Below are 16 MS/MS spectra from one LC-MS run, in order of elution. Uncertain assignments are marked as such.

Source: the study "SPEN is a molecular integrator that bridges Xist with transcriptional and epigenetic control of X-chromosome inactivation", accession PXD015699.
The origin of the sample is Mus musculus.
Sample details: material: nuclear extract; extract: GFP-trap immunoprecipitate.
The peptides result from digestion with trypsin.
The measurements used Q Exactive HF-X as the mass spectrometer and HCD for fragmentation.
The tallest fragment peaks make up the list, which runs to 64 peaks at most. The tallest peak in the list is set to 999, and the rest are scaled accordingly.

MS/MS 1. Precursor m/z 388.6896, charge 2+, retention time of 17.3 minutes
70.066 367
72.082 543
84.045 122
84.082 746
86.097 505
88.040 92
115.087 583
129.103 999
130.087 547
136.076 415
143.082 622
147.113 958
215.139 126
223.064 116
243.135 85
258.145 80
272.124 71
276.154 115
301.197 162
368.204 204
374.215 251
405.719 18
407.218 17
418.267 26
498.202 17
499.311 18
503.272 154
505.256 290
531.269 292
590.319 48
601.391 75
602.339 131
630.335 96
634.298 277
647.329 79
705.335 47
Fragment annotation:
374.22  y3
505.26  y4
634.30  y5
705.34  y6
143.08  b2
272.12  b3
115.09  a2
84.05  imm(E-H2O)
Best candidate: AAEMAQR (98%)

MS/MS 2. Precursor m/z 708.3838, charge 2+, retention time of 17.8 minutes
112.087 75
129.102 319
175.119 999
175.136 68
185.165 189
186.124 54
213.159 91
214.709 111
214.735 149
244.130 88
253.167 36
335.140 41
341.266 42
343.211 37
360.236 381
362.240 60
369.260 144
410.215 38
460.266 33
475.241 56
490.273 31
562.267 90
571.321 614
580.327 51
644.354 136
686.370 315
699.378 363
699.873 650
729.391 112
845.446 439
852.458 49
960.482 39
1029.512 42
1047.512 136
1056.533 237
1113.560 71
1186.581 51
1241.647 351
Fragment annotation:
175.12  y1
360.24  y3
845.45  y8
960.48  y9
1047.51  y10
213.16  b2
369.26  b3
571.32  b5
729.39  b7
1056.53  b10
1113.56  b11
1241.65  b12
343.21  y3-NH3
1029.51  y10-H2O
1186.58  y11-NH3
185.17  a2
341.27  a3
699.38  precursor-H2O^2+
699.87  precursor-NH3^2+
186.12  internal GK
112.09  imm(R-NH3)
Best candidate: VIRSDGTPTEGKR (99%)

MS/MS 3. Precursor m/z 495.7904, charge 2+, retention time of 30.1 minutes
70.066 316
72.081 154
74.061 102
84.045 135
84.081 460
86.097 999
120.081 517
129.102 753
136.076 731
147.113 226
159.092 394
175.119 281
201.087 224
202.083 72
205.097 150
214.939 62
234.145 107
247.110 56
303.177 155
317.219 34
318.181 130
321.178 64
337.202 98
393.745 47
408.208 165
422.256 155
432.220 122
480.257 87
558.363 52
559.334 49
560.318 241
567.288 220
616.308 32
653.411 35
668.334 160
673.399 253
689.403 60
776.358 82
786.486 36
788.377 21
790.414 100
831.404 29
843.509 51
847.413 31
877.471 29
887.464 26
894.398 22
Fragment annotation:
175.12  y1
303.18  y2
432.22  y3
560.32  y4
673.40  y5
337.20  y5^2+
786.49  y6
393.75  y6^2+
843.51  y7
422.26  y7^2+
205.10  b2
318.18  b3
84.05  imm(E-H2O)
84.08  imm(K-NH3)
86.10  imm(L/I)
120.08  imm(F)
Best candidate: FGILKEQR (99%)
Probable co-eluting peptide: GCYTSGTFR (2+, m/z 496.22): y4 480.26, y5 567.29, y6 668.33, y7 831.40

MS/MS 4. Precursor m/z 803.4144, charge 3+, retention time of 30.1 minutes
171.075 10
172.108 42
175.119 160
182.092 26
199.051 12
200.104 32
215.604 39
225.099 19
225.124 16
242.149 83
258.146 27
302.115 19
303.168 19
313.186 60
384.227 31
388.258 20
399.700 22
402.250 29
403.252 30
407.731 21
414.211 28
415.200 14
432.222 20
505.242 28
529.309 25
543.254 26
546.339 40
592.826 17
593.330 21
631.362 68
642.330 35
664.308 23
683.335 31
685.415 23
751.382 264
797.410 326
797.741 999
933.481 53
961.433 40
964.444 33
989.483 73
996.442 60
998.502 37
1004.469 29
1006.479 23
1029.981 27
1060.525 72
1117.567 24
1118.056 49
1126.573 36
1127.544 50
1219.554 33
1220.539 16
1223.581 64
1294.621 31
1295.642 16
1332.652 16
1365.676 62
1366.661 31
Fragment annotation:
175.12  y1
529.31  y5
685.42  y6
407.73  y7^2+
592.83  y10^2+
1126.57  y19^2+
751.38  y19^3+
414.21  b3
543.25  b4
1117.57  b19^2+
1118.06  y19-NH3^2+
797.41  precursor-H2O^3+
797.74  precursor-NH3^3+
242.15  internal LQ
258.15  internal SAV
593.33  y10^2+ isotope
Best candidate: RQEEGERPIELQEERPSAVR (90%)

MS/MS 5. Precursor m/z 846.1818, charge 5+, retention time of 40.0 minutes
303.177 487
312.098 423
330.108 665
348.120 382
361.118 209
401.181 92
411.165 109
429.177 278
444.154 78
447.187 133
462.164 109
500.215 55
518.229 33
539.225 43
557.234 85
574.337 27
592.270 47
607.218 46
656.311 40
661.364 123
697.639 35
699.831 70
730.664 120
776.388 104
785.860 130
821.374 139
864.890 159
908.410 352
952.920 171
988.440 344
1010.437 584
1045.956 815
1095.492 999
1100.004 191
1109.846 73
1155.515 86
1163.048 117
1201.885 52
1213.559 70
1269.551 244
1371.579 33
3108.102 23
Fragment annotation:
303.18  y2
656.31  y5
1163.05  y20^2+
1213.56  y21^2+
361.12  b3
462.16  b4
1371.58  b11
401.18  y3-NH3
444.15  b4-H2O
607.22  b5-H2O
1269.55  b23-H2O^2+
Best candidate: NDMTYNYANRQNTGSATQGPAYHGVNRTDEMLHTDQR (60%) / none of these (40%)

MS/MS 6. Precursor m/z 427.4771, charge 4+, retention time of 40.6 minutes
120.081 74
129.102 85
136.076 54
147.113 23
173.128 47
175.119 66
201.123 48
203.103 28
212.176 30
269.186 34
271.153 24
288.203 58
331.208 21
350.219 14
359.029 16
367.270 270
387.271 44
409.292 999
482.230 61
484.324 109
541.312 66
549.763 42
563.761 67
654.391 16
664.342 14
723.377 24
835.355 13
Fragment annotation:
175.12  y1
288.20  y2
387.27  y3
484.32  y4
482.23  b8^2+
563.76  b9^2+
120.08  imm(F)
136.08  imm(Y)
Best candidate: KSEAEFRDYPPVLR (90%)

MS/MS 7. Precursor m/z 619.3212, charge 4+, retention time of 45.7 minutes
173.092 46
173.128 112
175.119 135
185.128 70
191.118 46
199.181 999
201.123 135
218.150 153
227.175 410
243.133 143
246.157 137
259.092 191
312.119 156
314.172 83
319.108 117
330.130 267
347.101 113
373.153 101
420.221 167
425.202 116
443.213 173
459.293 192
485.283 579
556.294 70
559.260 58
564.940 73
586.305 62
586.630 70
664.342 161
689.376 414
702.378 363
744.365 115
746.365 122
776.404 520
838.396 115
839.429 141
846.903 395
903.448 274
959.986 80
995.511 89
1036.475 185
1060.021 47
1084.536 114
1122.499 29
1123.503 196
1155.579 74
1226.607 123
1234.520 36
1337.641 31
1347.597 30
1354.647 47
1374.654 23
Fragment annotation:
218.15  y2
459.29  y4
702.38  y7
839.43  y8
420.22  y8^2+
314.17  y9^3+
1084.54  y11
1155.58  y12
1226.61  y13
1354.65  y14
746.37  y15^2+
846.90  y17^2+
564.94  y17^3+
903.45  y18^2+
959.99  y19^2+
995.51  y20^2+
1060.02  y21^2+
227.18  b2
556.29  b5
201.12  y2-NH3
1337.64  y14-NH3
838.40  y17-NH3^2+
199.18  a2
185.13  internal AL
243.13  internal LE
259.09  internal EE
312.12  internal EEA-H2O
330.13  internal EEA
443.21  internal LEEA
Best candidate: LLEEALISNHQAAGSTHGADLQAK (99%)

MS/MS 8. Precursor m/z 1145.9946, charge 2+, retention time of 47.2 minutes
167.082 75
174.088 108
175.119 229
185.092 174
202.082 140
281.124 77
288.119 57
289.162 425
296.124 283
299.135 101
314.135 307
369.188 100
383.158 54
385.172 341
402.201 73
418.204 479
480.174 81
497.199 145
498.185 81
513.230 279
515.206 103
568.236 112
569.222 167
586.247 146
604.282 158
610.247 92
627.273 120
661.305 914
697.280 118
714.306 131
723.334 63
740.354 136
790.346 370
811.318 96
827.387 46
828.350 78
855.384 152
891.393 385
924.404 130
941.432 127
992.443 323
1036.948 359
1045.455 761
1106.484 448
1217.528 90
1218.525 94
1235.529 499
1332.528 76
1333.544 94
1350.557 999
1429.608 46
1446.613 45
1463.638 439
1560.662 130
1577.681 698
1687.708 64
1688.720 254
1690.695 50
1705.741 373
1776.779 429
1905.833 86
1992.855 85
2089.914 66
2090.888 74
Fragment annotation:
175.12  y1
289.16  y2
418.20  y3
604.28  y4
661.31  y5
790.35  y6
891.39  y7
992.44  y8
1106.48  y9
1235.53  y10
1350.56  y11
1463.64  y12
1577.68  y13
1705.74  y14
1776.78  y15
1905.83  y16
1992.86  y17
2089.91  y18
1045.46  y18^2+
202.08  b2
299.14  b3
515.21  b5
586.25  b6
714.31  b7
828.35  b8
941.43  b9
1687.71  b16
1217.53  y10-H2O
1446.61  y12-NH3
1560.66  y13-NH3
1688.72  y14-NH3
1036.95  y18-NH3^2+
281.12  b3-H2O
497.20  b5-H2O
498.19  b5-NH3
568.24  b6-H2O
569.22  b6-NH3
697.28  b7-NH3
811.32  b8-NH3
924.40  b9-NH3
174.09  a2
167.08  internal SP-H2O
185.09  internal SP
288.12  internal SEA
296.12  internal PSE-H2O
314.14  internal PSE
385.17  internal PSEA
513.23  internal PSEAQ
627.27  internal PSEAQN
1218.53  y10-H2O isotope
Best candidate: NSPSEAQNLDENTTEGWENR (99%)

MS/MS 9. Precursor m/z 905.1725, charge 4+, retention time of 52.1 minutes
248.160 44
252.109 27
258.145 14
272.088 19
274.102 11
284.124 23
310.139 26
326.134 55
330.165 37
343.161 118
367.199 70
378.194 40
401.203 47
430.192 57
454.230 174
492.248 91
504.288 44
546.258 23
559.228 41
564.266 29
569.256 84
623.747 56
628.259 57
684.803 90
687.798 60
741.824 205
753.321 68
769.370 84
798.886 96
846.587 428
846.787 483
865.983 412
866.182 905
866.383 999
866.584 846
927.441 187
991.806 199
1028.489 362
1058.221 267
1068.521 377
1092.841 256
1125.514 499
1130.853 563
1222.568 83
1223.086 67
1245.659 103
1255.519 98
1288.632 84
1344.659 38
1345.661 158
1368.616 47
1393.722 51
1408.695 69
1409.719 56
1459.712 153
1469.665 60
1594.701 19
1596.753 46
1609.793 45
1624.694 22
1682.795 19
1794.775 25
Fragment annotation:
367.20  y3
454.23  y4
569.26  y5
769.37  y7
927.44  y9
1028.49  y10
1288.63  y12
1345.66  y13
1459.71  y14
1596.75  y15
798.89  y15^2+
1068.52  y21^2+
1222.57  y24^2+
1130.85  y33^3+
343.16  b3
430.19  b4
1368.62  b13
684.80  b13^2+
741.82  b14^2+
326.13  b3-NH3
628.26  b6-H2O
274.10  internal SEG
Best candidate: NIDSSEGVEKDGHNPTGNGLHNGFLTASSLDSYGK (90%)

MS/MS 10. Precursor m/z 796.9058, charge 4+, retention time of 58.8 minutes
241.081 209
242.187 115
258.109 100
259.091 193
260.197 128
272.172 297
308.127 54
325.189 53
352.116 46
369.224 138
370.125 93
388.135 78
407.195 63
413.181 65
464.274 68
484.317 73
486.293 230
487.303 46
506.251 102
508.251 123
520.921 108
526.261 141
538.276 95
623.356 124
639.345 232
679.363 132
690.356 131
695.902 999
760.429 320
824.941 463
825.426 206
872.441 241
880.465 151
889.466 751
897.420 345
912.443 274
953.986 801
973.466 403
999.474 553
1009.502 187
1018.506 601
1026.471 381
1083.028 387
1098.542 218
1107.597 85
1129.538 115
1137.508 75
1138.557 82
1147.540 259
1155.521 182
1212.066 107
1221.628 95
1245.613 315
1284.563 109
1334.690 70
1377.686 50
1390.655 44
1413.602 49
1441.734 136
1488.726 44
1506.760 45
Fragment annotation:
260.20  y2
486.29  y4
623.36  y5
912.44  y8
999.47  y9
1098.54  y10
1245.61  y11
1441.73  y13
484.32  b4
872.44  b15^2+
242.19  y2-H2O
325.19  internal QPV
Best candidate: ILKEMCDADQVQLKQPVFVSSSDHPELK (90%)

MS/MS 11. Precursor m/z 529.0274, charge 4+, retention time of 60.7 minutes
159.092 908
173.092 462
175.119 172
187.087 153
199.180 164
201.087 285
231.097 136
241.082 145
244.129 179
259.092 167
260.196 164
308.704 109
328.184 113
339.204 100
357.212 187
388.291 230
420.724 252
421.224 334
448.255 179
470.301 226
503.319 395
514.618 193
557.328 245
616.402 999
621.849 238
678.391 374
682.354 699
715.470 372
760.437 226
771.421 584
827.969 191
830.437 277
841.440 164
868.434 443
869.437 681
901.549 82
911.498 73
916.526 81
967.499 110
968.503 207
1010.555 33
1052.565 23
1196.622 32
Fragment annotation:
175.12  y1
557.33  y9^2+
621.85  y10^2+
678.39  y11^2+
771.42  y13^2+
514.62  y13^3+
827.97  y14^2+
201.09  b2
173.09  a2
Best candidate: AEEELGELEAKLNENLRR (90%)

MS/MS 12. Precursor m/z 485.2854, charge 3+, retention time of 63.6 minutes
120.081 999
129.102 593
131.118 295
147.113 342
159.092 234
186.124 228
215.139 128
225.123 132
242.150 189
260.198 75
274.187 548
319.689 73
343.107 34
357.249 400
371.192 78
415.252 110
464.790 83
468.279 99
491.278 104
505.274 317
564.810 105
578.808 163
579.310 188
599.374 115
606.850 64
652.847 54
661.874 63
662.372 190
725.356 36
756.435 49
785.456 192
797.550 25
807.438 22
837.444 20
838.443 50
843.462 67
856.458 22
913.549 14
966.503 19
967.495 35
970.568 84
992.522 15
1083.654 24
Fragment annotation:
147.11  y1
260.20  y2
357.25  y3
599.37  y5
785.46  y6
913.55  y7
970.57  y8
1083.65  y9
606.85  y10^2+
242.15  b2
371.19  b3
129.10  y1-H2O
468.28  y4-H2O
661.87  y11-H2O^2+
662.37  y11-NH3^2+
225.12  b2-NH3
838.44  b7-NH3
159.09  imm(W)
Best candidate: LQELGKWLEPLK (99%)

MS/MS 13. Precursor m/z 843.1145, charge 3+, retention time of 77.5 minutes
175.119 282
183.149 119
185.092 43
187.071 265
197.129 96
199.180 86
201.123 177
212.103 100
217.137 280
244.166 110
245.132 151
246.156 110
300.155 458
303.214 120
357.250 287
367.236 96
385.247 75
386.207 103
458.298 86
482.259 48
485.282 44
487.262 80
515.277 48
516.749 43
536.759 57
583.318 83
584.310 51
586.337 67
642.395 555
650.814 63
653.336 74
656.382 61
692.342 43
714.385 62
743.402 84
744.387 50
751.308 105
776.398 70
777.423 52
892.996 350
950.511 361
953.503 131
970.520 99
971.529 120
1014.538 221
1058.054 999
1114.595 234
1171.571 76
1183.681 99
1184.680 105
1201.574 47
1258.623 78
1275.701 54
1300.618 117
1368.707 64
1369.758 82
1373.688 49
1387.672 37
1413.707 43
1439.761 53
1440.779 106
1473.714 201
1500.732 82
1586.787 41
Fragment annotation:
175.12  y1
303.21  y2
642.40  y5
893.00  y16^2+
950.51  y17^2+
1014.54  y18^2+
1058.05  y19^2+
1114.60  y20^2+
743.40  y20^3+
187.07  b2
300.16  b3
482.26  b5-H2O
201.12  internal IS
Best candidate: EGLISQDGSSLEALLRTDPLEKR (90%)

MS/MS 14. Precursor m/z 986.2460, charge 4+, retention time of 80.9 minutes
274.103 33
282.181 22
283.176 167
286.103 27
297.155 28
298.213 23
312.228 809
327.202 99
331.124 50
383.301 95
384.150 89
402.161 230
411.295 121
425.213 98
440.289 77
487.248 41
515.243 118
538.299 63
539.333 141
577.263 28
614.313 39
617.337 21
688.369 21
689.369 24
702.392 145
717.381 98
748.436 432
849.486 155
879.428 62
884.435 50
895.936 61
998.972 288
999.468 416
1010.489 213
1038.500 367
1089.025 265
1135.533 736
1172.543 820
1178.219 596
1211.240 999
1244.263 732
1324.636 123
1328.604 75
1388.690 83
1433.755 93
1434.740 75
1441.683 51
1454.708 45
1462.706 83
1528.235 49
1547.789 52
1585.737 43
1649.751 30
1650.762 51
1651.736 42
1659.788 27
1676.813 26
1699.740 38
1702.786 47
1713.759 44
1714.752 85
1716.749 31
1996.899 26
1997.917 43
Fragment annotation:
425.21  y3
538.30  y4
748.44  y6
849.49  y7
1433.76  y12
717.38  y12^2+
1547.79  y13
1676.81  y14
895.94  y15^2+
1038.50  y18^2+
1089.03  y19^2+
1324.64  y23^2+
1388.69  y24^2+
312.23  b3
411.30  b4
1659.79  y14-NH3
383.30  a4
327.20  internal VVQ
440.29  internal LVVQ
487.25  internal KDKD
Best candidate: VLVVQSFDMFKDKDLTGPMNENHGLNYTPLLYSR (90%)
Probable co-eluting peptide: SGDAAIVDMVPGKPM(+15.99)CVESFSDYPPLGR (3+, m/z 985.46): b4 331.12, b5 402.16, b6 515.24, y5 539.33, b7 614.31, y6 702.39, y15 1713.76

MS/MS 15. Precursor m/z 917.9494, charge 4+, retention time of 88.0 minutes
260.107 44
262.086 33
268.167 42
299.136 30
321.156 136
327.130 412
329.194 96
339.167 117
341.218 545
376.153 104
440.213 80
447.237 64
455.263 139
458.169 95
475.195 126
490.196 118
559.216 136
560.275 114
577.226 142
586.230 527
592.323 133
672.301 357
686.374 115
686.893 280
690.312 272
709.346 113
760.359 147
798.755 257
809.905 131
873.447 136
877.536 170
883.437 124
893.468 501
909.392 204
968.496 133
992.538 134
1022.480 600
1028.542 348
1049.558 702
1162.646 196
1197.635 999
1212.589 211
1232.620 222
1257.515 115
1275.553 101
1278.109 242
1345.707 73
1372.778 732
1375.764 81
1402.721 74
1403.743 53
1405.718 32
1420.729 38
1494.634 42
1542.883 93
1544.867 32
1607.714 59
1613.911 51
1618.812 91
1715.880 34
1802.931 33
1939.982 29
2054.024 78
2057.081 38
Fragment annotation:
341.22  y3
455.26  y4
592.32  y5
893.47  y8
447.24  y8^2+
992.54  y9
1049.56  y10
1162.65  y11
1372.78  y13
686.89  y13^2+
1542.88  y15
1613.91  y16
1028.54  y20^2+
1197.64  y24^2+
798.76  y24^3+
1618.81  y32^2+
376.15  b3
490.20  b5
577.23  b6
690.31  b7
1275.55  b12
559.22  b6-H2O
672.30  b7-H2O
1257.52  b12-H2O
260.11  internal MQ
262.09  internal M(+15.99)GG
268.17  internal GLP
327.13  internal PND
339.17  internal PGPS
440.21  internal LPND
458.17  internal PNDM
586.23  internal PNDMQ
Best candidate: DLM(+15.99)GGSLPNDMQPGPSPESEAGLPLLGVGMIHNPPK (90%)

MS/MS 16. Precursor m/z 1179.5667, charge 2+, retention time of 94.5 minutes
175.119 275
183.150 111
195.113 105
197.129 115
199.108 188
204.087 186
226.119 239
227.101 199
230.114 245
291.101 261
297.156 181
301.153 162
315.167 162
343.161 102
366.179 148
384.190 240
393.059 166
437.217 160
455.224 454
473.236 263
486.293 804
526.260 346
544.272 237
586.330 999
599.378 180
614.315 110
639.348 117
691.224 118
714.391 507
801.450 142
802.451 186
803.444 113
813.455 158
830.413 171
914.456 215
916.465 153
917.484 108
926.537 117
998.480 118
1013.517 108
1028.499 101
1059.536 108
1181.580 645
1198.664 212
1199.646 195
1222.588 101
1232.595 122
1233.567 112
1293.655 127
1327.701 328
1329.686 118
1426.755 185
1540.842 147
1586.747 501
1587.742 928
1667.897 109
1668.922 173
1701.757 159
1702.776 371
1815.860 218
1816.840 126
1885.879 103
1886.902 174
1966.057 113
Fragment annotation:
486.29  y4
599.38  y5
801.45  y7
916.47  y8
1586.75  y13
1701.76  y14
1885.88  y16
230.11  b3
301.15  b4
473.24  b6
544.27  b7
998.48  b11
384.19  b5-H2O
455.22  b6-H2O
526.26  b7-H2O
639.35  b8-H2O
315.17  internal AAAT
1587.74  y13 isotope
Best candidate: SAAATAALDPEEEWDAMLPELK (99%)